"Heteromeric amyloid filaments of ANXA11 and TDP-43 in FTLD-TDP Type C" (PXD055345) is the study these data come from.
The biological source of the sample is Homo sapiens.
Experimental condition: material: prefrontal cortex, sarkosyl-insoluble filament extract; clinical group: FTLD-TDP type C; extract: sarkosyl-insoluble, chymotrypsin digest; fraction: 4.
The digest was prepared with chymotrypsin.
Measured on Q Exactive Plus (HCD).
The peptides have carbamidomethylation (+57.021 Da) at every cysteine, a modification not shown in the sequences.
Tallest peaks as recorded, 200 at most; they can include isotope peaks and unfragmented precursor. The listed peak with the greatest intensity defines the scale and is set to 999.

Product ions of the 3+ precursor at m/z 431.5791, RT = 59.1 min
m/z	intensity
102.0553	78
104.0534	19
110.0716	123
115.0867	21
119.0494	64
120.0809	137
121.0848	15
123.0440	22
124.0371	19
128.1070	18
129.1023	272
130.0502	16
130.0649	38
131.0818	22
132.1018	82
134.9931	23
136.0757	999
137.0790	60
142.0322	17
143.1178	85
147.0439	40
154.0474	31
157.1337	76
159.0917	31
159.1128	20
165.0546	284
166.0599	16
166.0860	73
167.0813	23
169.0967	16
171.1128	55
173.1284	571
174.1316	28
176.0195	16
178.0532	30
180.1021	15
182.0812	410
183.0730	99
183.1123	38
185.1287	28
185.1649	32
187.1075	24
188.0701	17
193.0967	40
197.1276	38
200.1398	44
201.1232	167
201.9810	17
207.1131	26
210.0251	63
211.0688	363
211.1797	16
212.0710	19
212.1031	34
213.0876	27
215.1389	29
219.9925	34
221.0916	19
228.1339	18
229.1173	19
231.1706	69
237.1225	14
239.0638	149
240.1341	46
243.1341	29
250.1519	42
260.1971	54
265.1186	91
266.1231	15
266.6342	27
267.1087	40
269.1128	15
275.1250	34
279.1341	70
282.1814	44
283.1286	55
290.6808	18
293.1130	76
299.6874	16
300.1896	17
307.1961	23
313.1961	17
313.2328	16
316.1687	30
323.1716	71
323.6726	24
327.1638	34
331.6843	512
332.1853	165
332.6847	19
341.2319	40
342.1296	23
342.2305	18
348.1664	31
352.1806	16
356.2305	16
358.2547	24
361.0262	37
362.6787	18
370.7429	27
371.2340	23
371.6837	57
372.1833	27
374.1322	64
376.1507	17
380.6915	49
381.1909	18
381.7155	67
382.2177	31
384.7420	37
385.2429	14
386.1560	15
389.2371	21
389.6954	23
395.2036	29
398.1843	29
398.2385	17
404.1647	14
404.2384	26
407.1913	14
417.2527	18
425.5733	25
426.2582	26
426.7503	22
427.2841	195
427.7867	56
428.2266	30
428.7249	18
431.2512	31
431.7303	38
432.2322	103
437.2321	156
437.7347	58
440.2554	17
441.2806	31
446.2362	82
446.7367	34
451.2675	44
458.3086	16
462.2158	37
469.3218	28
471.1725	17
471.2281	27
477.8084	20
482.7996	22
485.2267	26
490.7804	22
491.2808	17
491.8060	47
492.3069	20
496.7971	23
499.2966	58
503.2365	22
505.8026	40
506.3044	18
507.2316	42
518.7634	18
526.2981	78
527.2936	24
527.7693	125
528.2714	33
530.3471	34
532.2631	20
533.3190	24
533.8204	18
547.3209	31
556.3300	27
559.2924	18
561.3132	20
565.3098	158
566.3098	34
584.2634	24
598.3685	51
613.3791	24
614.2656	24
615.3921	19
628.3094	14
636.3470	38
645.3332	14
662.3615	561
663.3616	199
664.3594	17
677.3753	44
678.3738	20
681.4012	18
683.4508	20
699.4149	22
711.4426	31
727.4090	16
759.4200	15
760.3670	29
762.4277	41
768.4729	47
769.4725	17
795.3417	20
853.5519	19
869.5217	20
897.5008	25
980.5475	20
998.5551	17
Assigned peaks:
E immonium: 102.0553
Y immonium: 136.0757
Y immonium isotope: 137.0790
y1+: 182.0812
y2-H2O+: 265.1186
y2-H2O+ isotope: 266.1231
y2+: 283.1286
b5-H2O++: 290.6808
b5++: 299.6874
a3+: 313.2328
b3+: 341.2319
b6++: 356.2305
b7++: 384.7420
b7++ isotope: 385.2429
p-H2O+++: 425.5733
b8++: 441.2806
b4+: 469.3218
b9-H2O++: 496.7971
b9++: 505.8026
b9++ isotope: 506.3044
b10-H2O++: 547.3209
b10++: 556.3300
b5+: 598.3685
b6+: 711.4426
b7+: 768.4729
b7+ isotope: 769.4725
Candidate: RLAKELGLETY
Assignment confidence: 99%
Molecular formula: C58H97N15O18
Precursor error: +1.4 ppm
Explained intensity: 20%
Bonds covered: 8 of 10
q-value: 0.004
From protein: Amine oxidase [flavin-containing] B (MAOB, P27338)
Stretches of unproven order: R1-A3